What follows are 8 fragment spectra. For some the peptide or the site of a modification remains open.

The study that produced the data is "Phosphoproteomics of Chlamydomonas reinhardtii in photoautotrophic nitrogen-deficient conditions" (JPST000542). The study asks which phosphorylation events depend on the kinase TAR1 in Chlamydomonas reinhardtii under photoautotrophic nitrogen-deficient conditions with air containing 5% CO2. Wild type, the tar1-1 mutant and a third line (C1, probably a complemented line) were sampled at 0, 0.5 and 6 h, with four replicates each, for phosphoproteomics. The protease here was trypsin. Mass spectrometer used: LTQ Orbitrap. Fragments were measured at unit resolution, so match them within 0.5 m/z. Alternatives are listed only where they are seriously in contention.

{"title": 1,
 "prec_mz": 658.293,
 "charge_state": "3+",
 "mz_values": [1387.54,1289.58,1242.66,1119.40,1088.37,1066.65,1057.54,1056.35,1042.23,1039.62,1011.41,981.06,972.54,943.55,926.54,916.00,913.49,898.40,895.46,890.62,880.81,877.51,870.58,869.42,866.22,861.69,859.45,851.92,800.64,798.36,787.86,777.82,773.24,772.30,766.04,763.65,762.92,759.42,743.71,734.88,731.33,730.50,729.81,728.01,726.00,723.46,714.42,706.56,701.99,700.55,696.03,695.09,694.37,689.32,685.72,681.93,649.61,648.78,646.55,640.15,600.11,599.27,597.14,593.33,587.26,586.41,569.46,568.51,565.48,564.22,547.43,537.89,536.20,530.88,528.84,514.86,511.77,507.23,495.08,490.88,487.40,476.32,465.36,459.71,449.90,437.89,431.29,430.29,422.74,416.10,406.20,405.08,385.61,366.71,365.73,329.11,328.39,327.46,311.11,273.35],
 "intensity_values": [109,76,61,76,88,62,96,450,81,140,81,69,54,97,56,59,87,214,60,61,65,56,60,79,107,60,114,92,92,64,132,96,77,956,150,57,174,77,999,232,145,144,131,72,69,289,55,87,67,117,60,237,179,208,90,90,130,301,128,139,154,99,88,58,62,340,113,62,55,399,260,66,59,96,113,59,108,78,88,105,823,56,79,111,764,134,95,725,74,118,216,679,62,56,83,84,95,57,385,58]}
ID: SLGS[+79.9663]EDEGGVTFGAVGPTGR (0.50) / S[+79.9663]LGSEDEGGVTFGAVGPTGR (0.45)
The fragments leave the site open.
Fragment ions for the leading candidate: y4 (430.29), y4 13C (431.29), y5 (487.40), b5-H2O (536.20), y6 (586.41), y6 13C (587.26), b14²⁺ (694.37), b15-H3PO4²⁺ (695.09), y8 (714.42), b16-H3PO4²⁺ (723.46), b15-H2O²⁺ (734.88), b15²⁺ (743.71), b16²⁺ (772.30), b7 (798.36), y9 (861.69), b10-H3PO4 (913.49), y19²⁺ (943.55), b10 (1011.41), b14-H3PO4 (1289.58), b14 (1387.54)

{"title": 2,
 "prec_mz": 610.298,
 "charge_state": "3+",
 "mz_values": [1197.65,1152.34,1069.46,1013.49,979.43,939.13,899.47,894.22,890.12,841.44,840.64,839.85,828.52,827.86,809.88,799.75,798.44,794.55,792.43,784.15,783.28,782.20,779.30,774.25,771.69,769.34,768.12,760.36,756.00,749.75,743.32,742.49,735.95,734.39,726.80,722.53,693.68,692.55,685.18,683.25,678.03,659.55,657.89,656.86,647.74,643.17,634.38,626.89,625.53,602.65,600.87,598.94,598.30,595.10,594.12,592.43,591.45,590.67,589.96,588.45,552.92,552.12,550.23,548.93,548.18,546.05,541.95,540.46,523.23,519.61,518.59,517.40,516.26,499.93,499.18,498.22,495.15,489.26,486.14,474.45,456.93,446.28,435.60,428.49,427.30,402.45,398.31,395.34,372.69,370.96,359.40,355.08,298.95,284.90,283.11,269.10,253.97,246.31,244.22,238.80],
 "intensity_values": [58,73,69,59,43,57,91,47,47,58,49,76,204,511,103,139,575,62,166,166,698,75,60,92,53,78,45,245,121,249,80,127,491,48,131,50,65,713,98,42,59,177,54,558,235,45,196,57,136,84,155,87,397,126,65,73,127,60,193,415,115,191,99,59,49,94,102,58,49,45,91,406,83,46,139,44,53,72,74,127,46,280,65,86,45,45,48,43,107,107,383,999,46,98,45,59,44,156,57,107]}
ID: SS[+79.9663]STQNLTGLTAAASLAR (0.35) / S[+79.9663]SSTQNLTGLTAAASLAR (0.25) / SSST[+79.9663]QNLTGLTAAASLAR (0.20) / SSS[+79.9663]TQNLTGLTAAASLAR (0.20)
The fragments leave the site open.
Fragment ions for the leading candidate: b3-H3PO4 (244.22), y2 (246.31), y3 (359.40), y9-H2O²⁺ or y4-H2O (428.49), y4 (446.28), y11²⁺ (516.26), y5 (517.40), y5 13C (518.59), y6 (588.45), b13²⁺ (656.86), y7 (659.55), y14-H2O²⁺ or b6 (685.18), b14²⁺ (692.55), b15²⁺ (735.95), y8-H2O (742.49), b16²⁺ (792.43), b7 (798.44), b17²⁺ (827.86), b8 (899.47)

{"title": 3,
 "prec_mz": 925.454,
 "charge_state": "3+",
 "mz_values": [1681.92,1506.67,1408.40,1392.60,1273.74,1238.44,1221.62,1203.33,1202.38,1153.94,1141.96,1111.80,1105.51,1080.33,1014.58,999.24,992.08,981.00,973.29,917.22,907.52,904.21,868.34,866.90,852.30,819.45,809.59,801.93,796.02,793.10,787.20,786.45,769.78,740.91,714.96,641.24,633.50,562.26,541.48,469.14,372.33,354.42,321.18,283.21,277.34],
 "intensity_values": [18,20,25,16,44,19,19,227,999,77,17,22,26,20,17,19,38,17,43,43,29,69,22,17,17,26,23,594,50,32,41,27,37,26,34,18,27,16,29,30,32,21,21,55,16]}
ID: SAAAAPPPPSNVAQSPQKPGQPPST[+79.9663]PSK (0.45) / SAAAAPPPPSNVAQSPQKPGQPPS[+79.9663]TPSK (0.20) / SAAAAPPPPSNVAQSPQKPGQPPSTPS[+79.9663]K (0.20) / SAAAAPPPPSNVAQS[+79.9663]PQKPGQPPSTPSK (0.05)
The fragments leave the site open.
Fragment ions for the leading candidate: b6 (469.14), y13²⁺ (714.96), b17²⁺ (786.45), y7 (793.10), y23³⁺ (801.93), y8-NH3 (904.21), y17²⁺ (907.52), y11-H3PO4 (1105.51), y22²⁺ (1153.94), y23²⁺ (1202.38)

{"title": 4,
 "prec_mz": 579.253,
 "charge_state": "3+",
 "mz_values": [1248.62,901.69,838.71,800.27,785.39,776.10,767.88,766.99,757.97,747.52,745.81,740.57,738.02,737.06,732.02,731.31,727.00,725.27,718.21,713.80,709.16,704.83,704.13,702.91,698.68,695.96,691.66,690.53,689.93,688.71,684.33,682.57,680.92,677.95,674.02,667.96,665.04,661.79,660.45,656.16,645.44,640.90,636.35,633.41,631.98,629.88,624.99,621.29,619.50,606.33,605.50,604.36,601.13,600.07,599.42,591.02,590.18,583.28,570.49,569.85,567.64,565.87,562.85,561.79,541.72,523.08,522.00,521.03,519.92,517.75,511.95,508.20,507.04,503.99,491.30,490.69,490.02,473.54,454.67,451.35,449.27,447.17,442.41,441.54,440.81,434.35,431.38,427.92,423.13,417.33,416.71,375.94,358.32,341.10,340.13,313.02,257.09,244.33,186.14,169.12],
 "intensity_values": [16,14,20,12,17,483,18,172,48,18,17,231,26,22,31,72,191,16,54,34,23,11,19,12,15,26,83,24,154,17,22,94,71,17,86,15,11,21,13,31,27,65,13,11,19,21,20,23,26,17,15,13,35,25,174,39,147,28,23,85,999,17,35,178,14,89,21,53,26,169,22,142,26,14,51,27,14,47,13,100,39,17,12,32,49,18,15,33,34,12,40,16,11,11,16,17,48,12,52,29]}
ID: GQATTPT[+79.9663]PS[+79.9663]VHGPTPK (0.35) / GQATT[+79.9663]PT[+79.9663]PSVHGPTPK (0.20) / GQATTPT[+79.9663]PSVHGPT[+79.9663]PK (0.20) / GQATT[+79.9663]PTPS[+79.9663]VHGPTPK (0.15)
The fragments leave the site open.
Fragment ions for the leading candidate: b2-NH3 (169.12), b2 (186.14), b3 (257.09), y9-H3PO4²⁺ (451.35), y14³⁺ (517.75), b11-H3PO4²⁺ (570.49), y11-H3PO4²⁺ (590.18), y12-H3PO4²⁺ (640.90), y12²⁺ (689.93), y13-H3PO4²⁺ (691.66), y14-H3PO4²⁺ (727.00), y13²⁺ (740.57), y14-H2O²⁺ (766.99), y14²⁺ (776.10)

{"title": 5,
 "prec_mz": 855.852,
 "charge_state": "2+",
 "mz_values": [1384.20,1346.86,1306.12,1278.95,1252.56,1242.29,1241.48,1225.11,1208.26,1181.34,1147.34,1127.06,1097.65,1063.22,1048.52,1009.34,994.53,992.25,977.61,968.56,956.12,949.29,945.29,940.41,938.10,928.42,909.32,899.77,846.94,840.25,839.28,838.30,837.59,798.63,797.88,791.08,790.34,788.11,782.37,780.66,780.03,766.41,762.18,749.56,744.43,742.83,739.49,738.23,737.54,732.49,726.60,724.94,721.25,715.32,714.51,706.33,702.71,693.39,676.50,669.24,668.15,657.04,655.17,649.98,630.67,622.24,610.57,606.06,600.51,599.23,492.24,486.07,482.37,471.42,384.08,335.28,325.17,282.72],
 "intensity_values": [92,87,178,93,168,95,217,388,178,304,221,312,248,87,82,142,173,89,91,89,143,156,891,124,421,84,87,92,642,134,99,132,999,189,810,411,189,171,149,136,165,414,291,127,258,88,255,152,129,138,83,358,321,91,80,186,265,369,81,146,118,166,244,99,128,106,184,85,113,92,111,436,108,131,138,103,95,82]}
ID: TANATATAATAS[+79.9663]ITQS[+79.9663]A (0.70) / TANATATAATAS[+79.9663]IT[+79.9663]QSA (0.20)
The fragments leave the site open.
Fragment ions for the leading candidate: y4 (486.07), y5 (599.23), y6-H3PO4 (668.15), y6 (766.41), y8-H3PO4 (840.25), prec-H2O²⁺ (846.94), b11-NH3 (928.42), y8 (938.10), b11 (945.29), y9-NH3 (992.25), y9 (1009.34), y11 (1181.34), y12 (1252.56)

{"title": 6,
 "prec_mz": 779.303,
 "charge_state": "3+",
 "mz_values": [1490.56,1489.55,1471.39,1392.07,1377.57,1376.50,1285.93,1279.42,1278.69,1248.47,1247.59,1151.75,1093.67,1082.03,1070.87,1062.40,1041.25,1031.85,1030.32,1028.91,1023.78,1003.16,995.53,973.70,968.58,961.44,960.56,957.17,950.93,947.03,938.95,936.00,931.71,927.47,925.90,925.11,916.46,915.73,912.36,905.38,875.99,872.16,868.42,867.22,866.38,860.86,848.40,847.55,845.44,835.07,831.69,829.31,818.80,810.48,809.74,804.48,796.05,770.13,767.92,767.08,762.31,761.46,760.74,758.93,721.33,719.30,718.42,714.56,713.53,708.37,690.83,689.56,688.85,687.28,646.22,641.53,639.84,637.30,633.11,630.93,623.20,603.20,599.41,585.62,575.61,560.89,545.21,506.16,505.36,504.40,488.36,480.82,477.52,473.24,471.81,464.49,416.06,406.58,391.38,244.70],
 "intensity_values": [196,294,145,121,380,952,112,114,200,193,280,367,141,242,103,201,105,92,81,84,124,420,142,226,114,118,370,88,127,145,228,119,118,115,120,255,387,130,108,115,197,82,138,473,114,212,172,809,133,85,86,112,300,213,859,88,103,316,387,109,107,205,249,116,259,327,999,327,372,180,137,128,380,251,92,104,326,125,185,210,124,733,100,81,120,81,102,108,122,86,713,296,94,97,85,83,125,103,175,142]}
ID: IYEVS[+79.9663]DSEDEELEDDPSER (0.50) / IYEVSDS[+79.9663]EDEELEDDPSER (0.45)
The fragments leave the site open.
Fragment ions for the leading candidate: y3 (391.38), y4 (488.36), b4 (505.36), y9²⁺ (545.21), b10-H3PO4²⁺ (575.61), y5 (603.20), b11-H3PO4²⁺ (639.84), b11²⁺ (688.85), y6 (718.42), y6 13C (719.30), b13²⁺ (809.74), b14-H3PO4²⁺ (818.80), y7 (847.55), y7 13C (848.40), b15-H3PO4²⁺ (875.99), y15²⁺ (916.46), b15²⁺ (925.11), y8 (960.56), y8 13C (961.44), b16²⁺ (973.70), b10 (1247.59), b10 13C (1248.47), b11-H3PO4 (1278.69), b11 (1376.50), b11 13C (1377.57), b12 (1489.55), b12 13C (1490.56)

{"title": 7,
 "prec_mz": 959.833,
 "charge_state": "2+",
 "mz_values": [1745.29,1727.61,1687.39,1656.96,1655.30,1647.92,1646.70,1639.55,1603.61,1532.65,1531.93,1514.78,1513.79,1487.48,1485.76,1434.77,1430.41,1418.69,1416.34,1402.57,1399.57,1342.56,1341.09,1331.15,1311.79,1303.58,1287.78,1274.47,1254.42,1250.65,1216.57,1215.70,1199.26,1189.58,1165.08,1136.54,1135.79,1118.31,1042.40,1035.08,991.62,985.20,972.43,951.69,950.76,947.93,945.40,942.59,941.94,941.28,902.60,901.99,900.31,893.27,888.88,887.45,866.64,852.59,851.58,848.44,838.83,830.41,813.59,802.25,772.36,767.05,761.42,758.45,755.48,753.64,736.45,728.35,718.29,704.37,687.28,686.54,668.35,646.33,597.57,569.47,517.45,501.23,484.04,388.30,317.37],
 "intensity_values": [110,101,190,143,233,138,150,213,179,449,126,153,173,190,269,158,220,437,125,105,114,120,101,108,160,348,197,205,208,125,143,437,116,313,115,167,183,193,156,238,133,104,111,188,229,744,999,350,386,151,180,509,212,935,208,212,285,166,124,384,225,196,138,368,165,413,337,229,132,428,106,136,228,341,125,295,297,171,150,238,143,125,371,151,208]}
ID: EWADS[+79.9663]DGDDSDEEAAAR (0.75) / EWADSDGDDS[+79.9663]DEEAAAR (0.20)
The fragments leave the site open.
Fragment ions for the leading candidate: y3 (317.37), y4 (388.30), y5 (517.45), y6 (646.33), y15-H3PO4²⁺ (753.64), y7 (761.42), y14²⁺ (767.05), y15²⁺ (802.25), y8-H2O (830.41), y8 (848.44), prec-H2O²⁺ (950.76), y12 (1250.65), y13-H2O (1399.57), b12 (1402.57), y14-H3PO4 (1434.77), y14 (1532.65), y15 (1603.61), b16-H3PO4 (1646.70)

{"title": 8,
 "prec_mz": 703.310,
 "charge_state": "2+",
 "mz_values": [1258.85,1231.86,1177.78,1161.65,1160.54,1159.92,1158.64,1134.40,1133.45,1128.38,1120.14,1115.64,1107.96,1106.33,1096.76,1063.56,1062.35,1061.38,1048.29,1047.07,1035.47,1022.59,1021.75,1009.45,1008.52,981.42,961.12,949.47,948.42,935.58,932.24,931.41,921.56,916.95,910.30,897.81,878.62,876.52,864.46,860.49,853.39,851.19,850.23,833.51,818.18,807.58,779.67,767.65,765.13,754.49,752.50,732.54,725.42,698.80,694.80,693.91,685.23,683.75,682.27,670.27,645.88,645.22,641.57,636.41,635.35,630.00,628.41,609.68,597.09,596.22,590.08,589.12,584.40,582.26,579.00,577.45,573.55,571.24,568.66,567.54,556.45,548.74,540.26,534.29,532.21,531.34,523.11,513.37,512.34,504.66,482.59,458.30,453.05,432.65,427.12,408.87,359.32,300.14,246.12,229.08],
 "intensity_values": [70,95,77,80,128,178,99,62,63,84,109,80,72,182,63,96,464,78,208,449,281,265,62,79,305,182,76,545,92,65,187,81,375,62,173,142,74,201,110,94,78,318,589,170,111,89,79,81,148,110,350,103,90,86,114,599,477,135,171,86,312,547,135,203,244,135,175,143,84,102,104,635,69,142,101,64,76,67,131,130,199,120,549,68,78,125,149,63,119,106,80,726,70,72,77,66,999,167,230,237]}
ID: VEASGS[+79.9663]S[+79.9663]GLVLAR (0.85) / VEAS[+79.9663]GSS[+79.9663]GLVLAR (0.05)
The fragments leave the site open.
Fragment ions for the leading candidate: b2 (229.08), y2 (246.12), b3 (300.14), y3 (359.32), b5-NH3 (427.12), y8-H3PO4²⁺ (432.65), y4 (458.30), y11-H3PO4²⁺ (540.26), y5 (571.24), y11²⁺ (589.12), y6 (628.41), prec-H2O²⁺ (693.91), b9-H3PO4 (850.23), b9-H3PO4 13C (851.19), y8-H3PO4 (864.46), y9-H3PO4 (921.56), b9 (948.42), b10-H3PO4 (949.47), y10-H3PO4 (1008.52), y10-H3PO4 13C (1009.45), y10 (1106.33), b12-H3PO4 (1133.45), b11 or y11-NH3 (1160.54)